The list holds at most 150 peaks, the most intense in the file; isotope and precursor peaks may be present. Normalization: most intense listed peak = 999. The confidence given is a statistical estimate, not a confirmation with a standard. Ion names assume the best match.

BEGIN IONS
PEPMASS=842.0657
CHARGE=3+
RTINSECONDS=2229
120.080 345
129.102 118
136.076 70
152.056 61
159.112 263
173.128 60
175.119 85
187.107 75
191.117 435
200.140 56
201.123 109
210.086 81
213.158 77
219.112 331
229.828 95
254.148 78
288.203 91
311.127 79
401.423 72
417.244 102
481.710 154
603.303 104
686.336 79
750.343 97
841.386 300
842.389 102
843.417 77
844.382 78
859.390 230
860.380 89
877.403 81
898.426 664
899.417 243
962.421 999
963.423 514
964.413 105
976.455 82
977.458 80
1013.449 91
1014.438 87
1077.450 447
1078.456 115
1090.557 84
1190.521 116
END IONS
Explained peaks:
175.119: y1
288.203: y2
417.244: y3
603.303: y5
750.343: y6
962.421: y8
481.710: y8++
1077.450: y9
1190.521: y10
219.112: b2
877.403: b9
976.455: b10
898.426: y8-CH4SO
1013.449: y9-CH4SO
859.390: b9-H2O
860.380: b9-NH3
191.117: a2
173.128: int TV-CO
201.123: int TV
213.158: int VI
120.080: imm(F)
963.423: y8 M+1
977.458: b10 M+1
1078.456: y9 M+1
Interpretation: AFASDNATVVIGTSLDPDM(+15.99)ADEIR (prob. 90%)
Intensity explained: 71%; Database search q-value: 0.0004; Protein match: Cell division protein FtsZ (ftsZ, Q9KPH1); Position in protein: 285-308

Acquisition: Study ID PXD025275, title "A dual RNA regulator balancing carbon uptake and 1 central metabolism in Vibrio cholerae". Sample: Vibrio cholerae O1 biovar El Tor str. N16961. Digest: trypsin. Spectra were acquired by HCD fragmentation; the instrument was Q Exactive Plus.